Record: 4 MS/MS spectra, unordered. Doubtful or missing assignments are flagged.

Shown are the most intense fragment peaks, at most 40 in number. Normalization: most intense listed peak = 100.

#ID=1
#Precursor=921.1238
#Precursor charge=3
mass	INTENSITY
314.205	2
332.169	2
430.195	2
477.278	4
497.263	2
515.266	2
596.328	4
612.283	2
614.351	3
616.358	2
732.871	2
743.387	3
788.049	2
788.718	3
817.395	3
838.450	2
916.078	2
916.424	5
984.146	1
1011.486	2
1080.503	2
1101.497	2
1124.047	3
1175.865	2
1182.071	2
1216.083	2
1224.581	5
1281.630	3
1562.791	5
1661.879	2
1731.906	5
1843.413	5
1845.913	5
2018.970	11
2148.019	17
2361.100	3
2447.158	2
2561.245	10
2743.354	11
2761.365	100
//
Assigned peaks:
- y8++, 477.28
- y12++, 732.87
- y15 +AVP, 1731.91
- y18 +GDN(deam), 2018.97
- y19 +E, 2148.02
- y20++ +V, 1124.05
- y21 +N, 2361.10
- y22++ +S, 1224.58
- y23 +L, 2561.25
- b3 +SLL, 314.21
- b6 +SNV, 614.35
- b7 +E, 743.39
- b11, 1101.50
- y22-NH3++, 1216.08
- b5-H2O, 497.26
- p, 2761.37
- int. SNVE, 430.20
Suggested sequence: SLLSNVEGDN(deam)AVPMQHN(deam)NRPTQPLK, probability 50%; or SLLSNVEGDN(deam)AVPMQHNN(deam)RPTQPLK, probability 10%; or SLLSNVEGDN(deam)AVPMQ(deam)HNNRPTQPLK, probability 10%; or SLLSNVEGDN(deam)AVPMQHNNRPTQ(deam)PLK, probability 5%

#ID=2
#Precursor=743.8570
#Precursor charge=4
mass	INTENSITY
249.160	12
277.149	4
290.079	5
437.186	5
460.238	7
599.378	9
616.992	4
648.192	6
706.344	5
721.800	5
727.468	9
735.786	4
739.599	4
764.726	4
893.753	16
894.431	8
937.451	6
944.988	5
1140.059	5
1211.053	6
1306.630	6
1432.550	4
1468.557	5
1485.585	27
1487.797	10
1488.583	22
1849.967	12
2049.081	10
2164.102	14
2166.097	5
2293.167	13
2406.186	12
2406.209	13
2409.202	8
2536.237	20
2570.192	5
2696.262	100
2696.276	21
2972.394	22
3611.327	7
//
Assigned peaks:
- y5, 599.38
- y6 +K, 727.47
- y15+++, 616.99
- y17 +SI, 2049.08
- y18 +D, 2164.10
- y19+++ +Q, 764.73
- y21 +EN(deam), 2536.24
- y22 +C(cam), 2696.26
- b3 +YIC(cam), 437.19
- a2, 249.16
- p-NH3++++, 739.60
- p, 2972.39
- int. C(cam)E, 290.08
Suggested sequence: YIC(cam)EN(deam)QDSISSKLKEC(cam)C(cam)EKPLLEK, probability 60%; or YIC(cam)ENQ(deam)DSISSKLKEC(cam)C(cam)EKPLLEK, probability 20%
Protein: Albumin (ALB, P02768)
Taxon: Homo sapiens

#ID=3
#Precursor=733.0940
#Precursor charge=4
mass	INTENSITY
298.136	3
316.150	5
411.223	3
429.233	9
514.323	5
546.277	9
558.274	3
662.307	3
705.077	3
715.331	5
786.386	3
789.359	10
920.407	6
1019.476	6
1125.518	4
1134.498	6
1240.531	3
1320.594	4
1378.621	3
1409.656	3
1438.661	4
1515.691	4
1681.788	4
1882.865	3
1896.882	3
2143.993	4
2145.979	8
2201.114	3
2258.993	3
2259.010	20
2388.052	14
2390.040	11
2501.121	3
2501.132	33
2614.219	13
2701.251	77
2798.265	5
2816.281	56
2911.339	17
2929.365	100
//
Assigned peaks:
- y4, 546.28
- y6 +QD, 789.36
- y7 +M, 920.41
- y8 +V, 1019.48
- y9 +D, 1134.50
- y11 +ML, 1378.62
- y12 +H, 1515.69
- y17, 2143.99
- y17+++, 715.33
- y18 +N(deam), 2259.01
- y19 +E, 2388.05
- y20 +L, 2501.13
- y21 +L, 2614.22
- y22 +S, 2701.25
- y23 +D, 2816.28
- b3 +IDS, 316.15
- b4 +L, 429.23
- b7 +LEN(deam), 786.39
- y23-H2O, 2798.27
- b3-H2O, 298.14
- b4-H2O, 411.22
- p, 2929.37
Suggested sequence: IDSLLEN(deam)DRQQTHMLDVMQDHFSR, probability 90%
Formula: C122H193N37O43S2
Monoisotopic mass: 2928.3494 Da
Mass error: -0.9 ppm
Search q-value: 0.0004
Protein: Clusterin (CLU, P10909)
Taxon: Homo sapiens

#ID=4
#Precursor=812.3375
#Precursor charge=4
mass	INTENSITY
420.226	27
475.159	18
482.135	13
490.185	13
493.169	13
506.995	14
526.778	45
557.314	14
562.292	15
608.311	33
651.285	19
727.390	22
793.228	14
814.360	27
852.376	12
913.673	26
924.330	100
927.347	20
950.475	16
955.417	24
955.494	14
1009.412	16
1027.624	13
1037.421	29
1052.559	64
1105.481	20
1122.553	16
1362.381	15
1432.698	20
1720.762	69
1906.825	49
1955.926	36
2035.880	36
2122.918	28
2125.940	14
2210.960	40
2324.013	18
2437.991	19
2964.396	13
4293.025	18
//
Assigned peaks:
- y3 +LC(cam)K, 420.23
- y6 +GHI, 727.39
- y8 +LD, 955.49
- y9 +P, 1052.56
- y9++, 526.78
- y10++ +Y, 608.31
- y12 +GC(cam), 1432.70
- y14 +C(cam)Q, 1720.76
- y16 +GE, 1906.83
- y17 +E, 2035.88
- y18 +S, 2122.92
- y19++ +S, 1105.48
- b7, 924.33
- b8 +L, 1037.42
- y14-NH3++, 852.38
- y17-H2O++, 1009.41
- b6-H2O, 793.23
- int. GEC(cam)Q, 475.16
Suggested sequence: C(cys)EEC(cam)GLLLSSEGEC(cam)QGC(cam)YPLDGHILC(cam)K, probability 35%

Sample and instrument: Sample source (organism): Homo sapiens. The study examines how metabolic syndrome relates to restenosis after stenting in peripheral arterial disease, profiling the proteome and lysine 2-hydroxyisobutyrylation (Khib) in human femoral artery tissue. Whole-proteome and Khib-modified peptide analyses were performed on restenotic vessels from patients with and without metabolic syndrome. Peptides were generated by digestion with trypsin. Instrument | timsTOF Pro. Where isotope peaks gave a fragment's charge, it was converted to its singly charged m/z.